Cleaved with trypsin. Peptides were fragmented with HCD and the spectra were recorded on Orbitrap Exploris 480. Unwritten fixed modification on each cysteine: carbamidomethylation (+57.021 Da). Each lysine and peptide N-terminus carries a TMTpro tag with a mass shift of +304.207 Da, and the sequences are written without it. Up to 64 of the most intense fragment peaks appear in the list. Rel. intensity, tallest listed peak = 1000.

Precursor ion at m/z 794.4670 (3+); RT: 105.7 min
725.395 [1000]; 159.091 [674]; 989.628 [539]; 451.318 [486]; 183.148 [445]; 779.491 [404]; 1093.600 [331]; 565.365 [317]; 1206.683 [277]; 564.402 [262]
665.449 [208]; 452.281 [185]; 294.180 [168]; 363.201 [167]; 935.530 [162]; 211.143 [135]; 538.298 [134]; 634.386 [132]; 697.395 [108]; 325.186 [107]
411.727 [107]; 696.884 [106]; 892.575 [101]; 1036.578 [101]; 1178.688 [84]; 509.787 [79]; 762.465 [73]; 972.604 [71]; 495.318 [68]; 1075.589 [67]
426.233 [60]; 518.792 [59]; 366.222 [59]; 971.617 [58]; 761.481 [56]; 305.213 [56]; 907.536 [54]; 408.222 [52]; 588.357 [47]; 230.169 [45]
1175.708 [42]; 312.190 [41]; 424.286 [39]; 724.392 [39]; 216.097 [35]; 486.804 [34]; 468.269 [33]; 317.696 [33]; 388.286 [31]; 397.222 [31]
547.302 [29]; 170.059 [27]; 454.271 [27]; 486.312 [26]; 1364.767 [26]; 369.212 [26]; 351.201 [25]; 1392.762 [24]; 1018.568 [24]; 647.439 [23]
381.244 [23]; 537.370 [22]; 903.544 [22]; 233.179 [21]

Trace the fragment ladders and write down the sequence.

The neutral mass calculated from the precursor m/z 794.4670 and charge 3+ is 2380.379 Da.

Beginning at water plus a proton (19.018), read the y ions from the C-terminus:
y1 451.318: +432.300 = K(+304.21)
y2 564.402: +113.084 = L/I
y3 665.449: +101.047 = T
y4 779.491: +114.042 = N
y5 892.575: +113.084 = L/I
y6 989.628: +97.053 = P
y7 1175.708: +186.080 = W
Going from the last y ion to the whole peptide (MH+): 1205.68 = a stretch that the mass alone does not identify

Starting from a proton (1.007), the b series reads from the N-terminus:
b1 452.281: +451.274 = F with the terminal +304.21
b2 565.365: +113.084 = L/I
b3 725.395: +160.030 = C(+57.02)
b5 935.530: +210.135 = a gap consistent with L/I + P
b6 1036.578: +101.048 = T
b7 1093.600: +57.022 = G
b8 1206.683: +113.083 = L/I
b9 1392.762: +186.079 = W

What the steps support is FLC(210.135 Da)TGLWPLNTLK; they leave the rest open. Leu and Ile weigh the same, so both are written L.

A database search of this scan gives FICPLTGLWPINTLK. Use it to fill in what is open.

Gap 210.135 -> PL (210.137)
Total: 2380.384 Da calculated, 2380.379 Da from the precursor.

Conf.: 99%
Ion assignments: y1 (451.318) | y2 (564.402) | y3 (665.449) | y4 (779.491) | y5 (892.575) | y6 (989.628) | y6²⁺ (495.318) | y7 (1175.708) | y7²⁺ (588.357) | b1 (452.281) | b2 (565.365) | b3 (725.395) | b5 (935.530) | b6 (1036.578) | b7 (1093.600) | b8 (1206.683) | b9 (1392.762) | y3-H2O (647.439) | y4-H2O (761.481) | y4-NH3 (762.465) | y4-H2O²⁺ (381.244) | y6-H2O (971.617) | y6-NH3 (972.604) | y6-H2O²⁺ (486.312) | y6-NH3²⁺ (486.804) | b6-H2O (1018.568) | b7-H2O (1075.589) | a1 (424.286) | a2 (537.370) | a3 (697.395) | a5 (907.536) | a8 (1178.688) | a9 (1364.767) | internal-PL-CO (183.148) | internal-PL (211.143) | internal-NT (216.097) | internal-PLT-H2O (294.180) | internal-PLT (312.190) | internal-PIN (325.186) | internal-PLTG (369.212) | internal-LWP (397.222) | internal-PINT (426.233) | immonium W (159.091) | tag ion (305.213)